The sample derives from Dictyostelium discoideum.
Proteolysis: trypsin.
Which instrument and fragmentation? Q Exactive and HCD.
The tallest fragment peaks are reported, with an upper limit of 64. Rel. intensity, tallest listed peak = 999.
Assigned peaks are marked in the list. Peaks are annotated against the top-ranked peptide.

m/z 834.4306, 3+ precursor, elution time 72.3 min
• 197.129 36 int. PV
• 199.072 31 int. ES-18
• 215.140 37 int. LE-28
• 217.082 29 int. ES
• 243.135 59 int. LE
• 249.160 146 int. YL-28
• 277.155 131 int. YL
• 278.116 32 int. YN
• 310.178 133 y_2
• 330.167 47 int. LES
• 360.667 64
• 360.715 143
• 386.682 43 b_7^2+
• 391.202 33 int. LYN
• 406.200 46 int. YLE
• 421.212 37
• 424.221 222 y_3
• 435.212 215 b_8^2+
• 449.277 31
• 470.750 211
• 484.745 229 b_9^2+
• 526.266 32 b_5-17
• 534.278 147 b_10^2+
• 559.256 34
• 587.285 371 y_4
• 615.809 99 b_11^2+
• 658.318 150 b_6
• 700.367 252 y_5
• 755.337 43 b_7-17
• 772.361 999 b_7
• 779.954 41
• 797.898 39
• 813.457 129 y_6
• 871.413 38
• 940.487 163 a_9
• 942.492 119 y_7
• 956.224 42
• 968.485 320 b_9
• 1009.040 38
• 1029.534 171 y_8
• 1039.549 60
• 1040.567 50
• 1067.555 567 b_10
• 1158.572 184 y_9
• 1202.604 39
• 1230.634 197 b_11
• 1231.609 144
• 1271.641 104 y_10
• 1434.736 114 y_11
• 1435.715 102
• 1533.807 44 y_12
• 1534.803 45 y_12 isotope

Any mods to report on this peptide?
None to report.

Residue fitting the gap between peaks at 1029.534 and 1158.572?
Measured gap 129.038 versus residue mass 129.043: a match to glutamate (E).

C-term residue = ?
That is lysine (K).

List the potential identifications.
SAIRDDNPVVYLESELLYNYK, very strong

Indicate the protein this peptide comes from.
Pyruvate dehydrogenase E1 component subunit beta, mitochondrial (pdhB, Q86HX0), residues 185 to 205.

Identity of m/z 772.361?
You are looking at b_7 at m/z 772.361, which corresponds to the first 7 residues (SAIRDDN), charge 1+.